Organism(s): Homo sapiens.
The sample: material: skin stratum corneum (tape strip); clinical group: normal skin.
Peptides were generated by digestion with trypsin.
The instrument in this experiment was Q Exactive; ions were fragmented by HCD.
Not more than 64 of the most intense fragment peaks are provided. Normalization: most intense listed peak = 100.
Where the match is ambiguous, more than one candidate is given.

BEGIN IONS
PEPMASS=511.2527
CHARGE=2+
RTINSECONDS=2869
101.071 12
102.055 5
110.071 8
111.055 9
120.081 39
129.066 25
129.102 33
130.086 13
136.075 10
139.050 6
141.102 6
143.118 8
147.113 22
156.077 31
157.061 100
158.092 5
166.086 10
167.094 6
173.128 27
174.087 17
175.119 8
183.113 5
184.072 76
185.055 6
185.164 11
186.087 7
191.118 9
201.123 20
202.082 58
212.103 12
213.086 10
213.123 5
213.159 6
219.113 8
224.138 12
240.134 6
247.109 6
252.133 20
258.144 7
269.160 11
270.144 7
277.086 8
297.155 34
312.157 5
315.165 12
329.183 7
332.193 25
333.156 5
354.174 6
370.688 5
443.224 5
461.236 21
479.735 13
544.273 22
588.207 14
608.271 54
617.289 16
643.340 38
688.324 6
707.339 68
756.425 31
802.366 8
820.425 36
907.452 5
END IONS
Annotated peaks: 147.113 [y1], 332.193 [y3], 461.236 [y4], 608.271 [y5], 707.339 [y6], 354.174 [y6^2+], 820.425 [y7], 907.452 [y8], 202.082 [b2], 315.165 [b3], 129.102 [y1-18], 130.086 [y1-17], 258.144 [y2-17], 443.224 [y4-18], 544.273 [y5-64], 643.340 [y6-64], 756.425 [y7-64], 184.072 [b2-18], 297.155 [b3-18], 174.087 [a2], 158.092 [int(GQ-28)], 173.128 [int(SL-28)], 183.113 [int(SL-18)], 185.164 [int(LV-28)], 186.087 [int(GQ)], 201.123 [int(SL)], 213.159 [int(LV)], 247.109 [int(VM[+15.9949])], 277.086 [int(M[+15.9949]E)], 101.071 [imm Q], 102.055 [imm E]
Interpretation: [+57.0215]-GSLVM[+15.9949]EGQK
Assignment confidence: 0.90
Close rivals: none close
PTMs: carbamidomethylation on the N-terminus and oxidation on M5
Formula: C41H72N12O16S
Intensity explained: 61%
Cleavages seen: 7 of 8
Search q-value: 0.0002
Protein: Alpha-2-macroglobulin-like protein 1 (A2ML1, A8K2U0)
Species: Homo sapiens
Precursor neutral mass: 1020.491 Da
Order not fixed by the main ion series: G7-Q8